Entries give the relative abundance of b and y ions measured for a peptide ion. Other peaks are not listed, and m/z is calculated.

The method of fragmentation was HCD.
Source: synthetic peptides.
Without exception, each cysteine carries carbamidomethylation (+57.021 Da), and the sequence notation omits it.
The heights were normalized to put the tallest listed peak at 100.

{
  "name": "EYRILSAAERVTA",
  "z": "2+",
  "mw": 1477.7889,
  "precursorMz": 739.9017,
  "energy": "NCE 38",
  "mass": [191.103, 293.113, 446.272, 449.214, 595.320, 644.854, 646.352, 675.382, 717.389, 762.414, 804.421, 833.452, 904.489, 917.505, 1030.589, 1033.531],
  "ab": [38, 4, 19, 23, 44, 9, 12, 100, 14, 8, 43, 11, 24, 43, 40, 15],
  "assignment": ["y2", "b2", "y4", "b3", "b10^2", "b11^2", "y6", "b5", "y7", "b6", "y8", "b7", "b8", "y9", "y10", "b9"]
}

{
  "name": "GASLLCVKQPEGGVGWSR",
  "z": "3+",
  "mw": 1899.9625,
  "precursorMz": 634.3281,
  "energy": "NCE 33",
  "mass": [129.066, 175.119, 216.098, 262.151, 329.182, 442.266, 448.230, 472.733, 479.263, 505.252, 592.311, 600.810, 602.297, 604.320, 650.344, 661.342, 701.365, 718.363, 730.359, 786.901, 843.443, 847.406, 886.959, 944.458, 957.519, 1072.517, 1183.614, 1200.612, 1299.680],
  "ab": [7, 4, 20, 4, 7, 3, 4, 14, 2, 24, 1, 9, 2, 5, 5, 7, 4, 48, 19, 16, 2, 13, 4, 100, 8, 18, 2, 9, 2],
  "assignment": ["b2", "y1", "b3", "y2", "b4", "b5", "y3", "y9^2", "b9^2", "y4", "b11^2", "y11^2", "b6", "y5", "y12^2", "y6", "b7", "y7", "y13^2", "y14^2", "y15^2", "y8", "y16^2", "y9", "b9", "y10", "b11", "y11", "y12"]
}

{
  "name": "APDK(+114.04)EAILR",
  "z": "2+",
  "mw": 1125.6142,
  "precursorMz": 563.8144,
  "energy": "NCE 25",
  "mass": [169.097, 175.119, 284.124, 288.203, 401.287, 422.256, 472.324, 479.769, 526.262, 528.296, 601.367, 655.305, 726.342, 839.426, 843.505, 952.510, 958.532, 1055.584],
  "ab": [5, 11, 4, 9, 6, 2, 9, 12, 7, 100, 14, 6, 4, 6, 7, 7, 14, 1],
  "assignment": ["b2", "y1", "b3", "y2", "y3", "y6^2", "y4", "y7^2", "b4", "y8^2", "y5", "b5", "b6", "b7", "y6", "b8", "y7", "y8"]
}

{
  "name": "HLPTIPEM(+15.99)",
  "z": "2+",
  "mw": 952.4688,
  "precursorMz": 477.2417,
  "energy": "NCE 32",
  "mass": [166.053, 251.150, 295.096, 392.149, 449.251, 562.335, 659.388, 788.430],
  "ab": [93, 6, 17, 100, 12, 48, 2, 5],
  "assignment": ["y1", "b2", "y2", "y3", "b4", "b5", "b6", "b7"]
}

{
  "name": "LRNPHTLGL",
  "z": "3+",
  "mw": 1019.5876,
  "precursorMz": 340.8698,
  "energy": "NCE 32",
  "mass": [132.102, 189.123, 270.192, 309.677, 360.201, 384.235, 416.743, 445.254, 481.288, 618.347, 719.395],
  "ab": [68, 18, 17, 80, 100, 52, 7, 25, 43, 53, 9],
  "assignment": ["y1", "y2", "b2", "b5^2", "b6^2", "b3", "b7^2", "b8^2", "b4", "b5", "b6"]
}

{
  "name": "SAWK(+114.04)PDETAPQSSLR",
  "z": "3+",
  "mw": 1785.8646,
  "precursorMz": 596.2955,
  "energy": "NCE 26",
  "mass": [159.076, 175.119, 344.193, 345.156, 375.235, 379.711, 462.267, 515.235, 550.754, 587.294, 590.326, 600.796, 687.378, 721.865, 758.416, 814.905, 859.463, 928.416, 988.506, 1029.464, 1100.501, 1200.585],
  "ab": [11, 3, 84, 7, 3, 7, 10, 4, 5, 24, 13, 21, 100, 19, 7, 13, 3, 3, 2, 5, 16, 9],
  "assignment": ["b2", "y1", "y6^2", "b3", "y3", "y7^2", "y4", "b8^2", "b9^2", "b4", "y5", "y11^2", "y6", "y12^2", "y7", "y13^2", "y8", "b7", "y9", "b8", "b9", "y11"]
}